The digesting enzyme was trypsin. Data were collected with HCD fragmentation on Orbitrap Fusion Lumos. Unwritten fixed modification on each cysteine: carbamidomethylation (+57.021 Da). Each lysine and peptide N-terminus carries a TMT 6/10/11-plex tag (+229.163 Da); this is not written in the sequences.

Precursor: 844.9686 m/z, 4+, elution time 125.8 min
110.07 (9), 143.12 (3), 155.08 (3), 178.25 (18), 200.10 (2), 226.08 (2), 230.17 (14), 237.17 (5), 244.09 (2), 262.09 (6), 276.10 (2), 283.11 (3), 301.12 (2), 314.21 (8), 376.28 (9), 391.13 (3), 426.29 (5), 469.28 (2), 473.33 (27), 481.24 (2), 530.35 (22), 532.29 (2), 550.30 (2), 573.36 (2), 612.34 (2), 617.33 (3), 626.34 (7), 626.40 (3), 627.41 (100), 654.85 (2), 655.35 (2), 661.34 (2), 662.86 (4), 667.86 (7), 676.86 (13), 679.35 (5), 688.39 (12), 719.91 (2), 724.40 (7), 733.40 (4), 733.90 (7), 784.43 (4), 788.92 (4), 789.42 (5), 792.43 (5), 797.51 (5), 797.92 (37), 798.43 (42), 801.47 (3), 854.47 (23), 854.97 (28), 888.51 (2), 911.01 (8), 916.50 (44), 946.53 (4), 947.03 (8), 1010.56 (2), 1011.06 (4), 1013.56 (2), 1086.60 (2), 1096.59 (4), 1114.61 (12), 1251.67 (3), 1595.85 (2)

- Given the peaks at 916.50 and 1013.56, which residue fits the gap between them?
  Spacing 97.06 -> proline (P), residue mass 97.05.

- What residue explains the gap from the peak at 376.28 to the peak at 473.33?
  Gap of 97.05 observed, consistent with residue mass 97.05 for proline (P).

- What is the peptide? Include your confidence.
  PVFDLDPTHTLELIAQM[Oxidation]NEGLGIPGPK
Posterior probability: 0.99
Runners-up: none found

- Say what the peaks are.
    376.28 y1+
  473.33 y2+
  237.17 y2++
  530.35 y3+
  627.41 y4+
  314.21 y4++
  797.51 y6+
  426.29 b2+
  573.36 b3+
  688.39 b4+
  801.47 b5+
  916.50 b6+
  1013.56 b7+
  1114.61 b8+
  1251.67 b9+
  626.34 b9++
  676.86 b10++
  733.40 b11++
  797.92 b12++
  854.47 b13++
  911.01 b14++
  946.53 b15++
  1010.56 b16++
  1096.59 b8-H2O+
  617.33 b9-H2O++
  667.86 b10-H2O++
  724.40 b11-H2O++
  788.92 b12-H2O++
  888.51 a6+
  155.08 int PG
  200.10 int AQ
  226.08 int NE-H2O
  244.09 int NE
  262.09 int M[Oxidation]N
  276.10 int QM[Oxidation]
  283.11 int NEG-H2O
  301.12 int NEG
  391.13 int M[Oxidation]NE
  481.24 int HTLE
  550.30 int PTHTL
  679.35 int PTHTLE
  110.07 imm. H
  230.17 tag ion
  733.90 b11++ isotope
  789.42 b12-H2O++ isotope
  798.43 b12++ isotope
  854.97 b13++ isotope
  947.03 b15++ isotope
  1011.06 b16++ isotope

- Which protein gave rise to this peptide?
  Methylenetetrahydrofolate reductase (Dhaf_0077, B8FY41), residues 126 to 152.

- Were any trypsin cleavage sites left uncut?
  No missed cleavages.

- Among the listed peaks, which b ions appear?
  b2, b3, b4, b5, b6, b7, b8, b9, b10, b11, b12, b13, b14, b15 and b16.

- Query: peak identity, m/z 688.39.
  The signal at m/z 688.39 corresponds to b4+, namely the first 4 residues (PVFD), charge 1+.